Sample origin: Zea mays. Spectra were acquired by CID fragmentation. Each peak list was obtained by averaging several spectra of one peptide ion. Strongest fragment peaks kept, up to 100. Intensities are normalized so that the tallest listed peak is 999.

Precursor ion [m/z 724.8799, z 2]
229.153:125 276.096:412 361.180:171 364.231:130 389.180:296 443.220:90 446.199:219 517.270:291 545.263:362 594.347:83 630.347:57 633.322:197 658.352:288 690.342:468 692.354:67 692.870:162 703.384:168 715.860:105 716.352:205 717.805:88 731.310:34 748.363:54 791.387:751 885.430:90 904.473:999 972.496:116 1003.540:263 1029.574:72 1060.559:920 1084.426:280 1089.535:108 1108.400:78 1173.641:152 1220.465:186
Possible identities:
#1 M[+15.9949]GAIGVLTGSSGQVR (confident, 99%)
Matched intensity: 80% | Order taken from the database: M1-A3, S10-R15
Peak annotations: 633.322 y6, 690.342 y7, 791.387 y8, 904.473 y9, 1003.540 y10, 1060.559 y11, 1173.641 y12, 276.096 b3, 389.180 b4, 446.199 b5, 545.263 b6, 658.352 b7, 594.347 b7-CH4SO, 885.430 b10-H2O, 361.180 a4, 517.270 a6, 630.347 a7, 692.870 parent-CH4SO(2+), 715.860 parent-H2O(2+), 716.352 parent-NH3(2+)